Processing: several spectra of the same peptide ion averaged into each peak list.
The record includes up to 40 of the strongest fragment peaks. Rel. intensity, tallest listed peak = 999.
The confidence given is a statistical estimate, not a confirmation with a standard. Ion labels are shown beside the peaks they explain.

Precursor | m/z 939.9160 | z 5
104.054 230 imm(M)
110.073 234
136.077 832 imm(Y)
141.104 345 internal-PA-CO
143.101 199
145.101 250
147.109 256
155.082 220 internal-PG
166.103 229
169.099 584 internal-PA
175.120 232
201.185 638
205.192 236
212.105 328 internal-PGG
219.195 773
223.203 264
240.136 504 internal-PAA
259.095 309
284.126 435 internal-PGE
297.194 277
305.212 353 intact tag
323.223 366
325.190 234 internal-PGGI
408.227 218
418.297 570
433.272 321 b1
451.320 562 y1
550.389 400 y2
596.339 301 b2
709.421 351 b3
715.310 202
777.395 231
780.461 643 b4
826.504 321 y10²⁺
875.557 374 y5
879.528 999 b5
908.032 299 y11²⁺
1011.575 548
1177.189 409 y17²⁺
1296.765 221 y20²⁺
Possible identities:
1. [iTRAQ8plex]-QYIAVMPGEYQGTVYVPAAPGGITLYGTGEK[iTRAQ8plex]PIDVK[iTRAQ8plex] (90%)
Modified residues: an iTRAQ 8-plex tag on the N-terminus, an iTRAQ 8-plex tag on K31 and an iTRAQ 8-plex tag on K36 | Share of listed intensity explained: 61% | Protein's organism: Escherichia coli

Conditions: Organism(s): Escherichia coli. Fragmentation by HCD.